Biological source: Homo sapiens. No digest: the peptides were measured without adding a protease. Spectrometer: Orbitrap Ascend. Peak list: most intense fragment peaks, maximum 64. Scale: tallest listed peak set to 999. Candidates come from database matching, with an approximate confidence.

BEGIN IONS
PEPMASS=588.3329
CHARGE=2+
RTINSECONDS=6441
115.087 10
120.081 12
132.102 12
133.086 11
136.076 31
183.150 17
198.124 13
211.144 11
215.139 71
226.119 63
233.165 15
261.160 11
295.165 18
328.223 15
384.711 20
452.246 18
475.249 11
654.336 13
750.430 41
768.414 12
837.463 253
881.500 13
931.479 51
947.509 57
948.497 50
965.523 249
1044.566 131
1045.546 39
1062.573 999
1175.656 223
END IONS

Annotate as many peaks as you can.
y1 (132.102) | y2 (295.165) | y5 (750.430) | y6 (837.463) | y7 (965.523) | y8 (1062.573) | b2 (211.144) | b6 (768.414) | b6^2 (384.711) | b7 (881.500) | b8 (1044.566) | y7-18 (947.509) | y7-17 (948.497) | y8-17 (1045.546) | a2 (183.150) | precursor (1175.656) | internal-PQ-28 (198.124) | internal-PQ (226.119) | imm. Y (136.076)

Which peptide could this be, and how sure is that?
IPQSWRLYL
Confidence: almost certain, 99%

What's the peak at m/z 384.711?
m/z 384.711, ion b6^2, the first 6 residues (IPQSWR), charge 2+.